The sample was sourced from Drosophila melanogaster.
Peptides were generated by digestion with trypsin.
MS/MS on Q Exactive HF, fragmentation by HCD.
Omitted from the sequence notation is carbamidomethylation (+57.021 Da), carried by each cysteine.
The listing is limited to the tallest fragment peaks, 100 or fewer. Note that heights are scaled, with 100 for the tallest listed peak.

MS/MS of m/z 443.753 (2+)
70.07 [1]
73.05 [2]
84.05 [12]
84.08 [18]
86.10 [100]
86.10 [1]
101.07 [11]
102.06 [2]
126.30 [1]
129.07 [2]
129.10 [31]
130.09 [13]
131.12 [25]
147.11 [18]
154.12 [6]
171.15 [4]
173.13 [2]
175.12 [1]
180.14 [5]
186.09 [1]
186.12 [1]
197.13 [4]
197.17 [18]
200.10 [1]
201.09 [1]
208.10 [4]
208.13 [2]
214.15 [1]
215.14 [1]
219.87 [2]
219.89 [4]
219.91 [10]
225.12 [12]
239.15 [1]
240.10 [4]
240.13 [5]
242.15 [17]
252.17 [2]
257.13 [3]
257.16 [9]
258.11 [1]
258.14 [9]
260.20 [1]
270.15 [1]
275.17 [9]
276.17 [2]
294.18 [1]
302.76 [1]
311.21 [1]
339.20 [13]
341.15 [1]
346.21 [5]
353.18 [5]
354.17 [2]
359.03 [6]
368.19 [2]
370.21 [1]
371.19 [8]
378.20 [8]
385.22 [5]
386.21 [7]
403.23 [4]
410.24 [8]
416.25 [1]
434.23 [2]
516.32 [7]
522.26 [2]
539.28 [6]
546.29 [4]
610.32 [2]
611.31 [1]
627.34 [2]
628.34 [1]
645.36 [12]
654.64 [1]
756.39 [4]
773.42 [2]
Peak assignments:
84.05 → immonium E-H2O
84.08 → immonium K-NH3
86.10 → immonium L/I
101.07 → immonium Q
102.06 → immonium E
129.10 → y1-H2O
130.09 → y1-NH3
147.11 → y1
214.15 → a2
225.12 → b2-NH3
240.10 → int(QE-H2O)
242.15 → b2
257.13 → int(QQ)
257.16 → y2-H2O
258.11 → int(QE)
258.14 → y2-NH3
275.17 → y2
353.18 → b3-H2O
354.17 → b3-NH3
371.19 → b3
378.20 → y6-H2O 2+
385.22 → y3-H2O
386.21 → y3-NH3
403.23 → y3
516.32 → y4
627.34 → y5-H2O
628.34 → y5-NH3
645.36 → y5
756.39 → y6-NH3
773.42 → y6
Suggested sequence: LQELQQK
Match probability: 99%
Calculated monoisotopic mass: 885.4920 Da
Explained intensity: 66%
Source protein: IP09348p (Dmel\CG13144, Q9VKU4)
Location: 66-72
Species: Drosophila melanogaster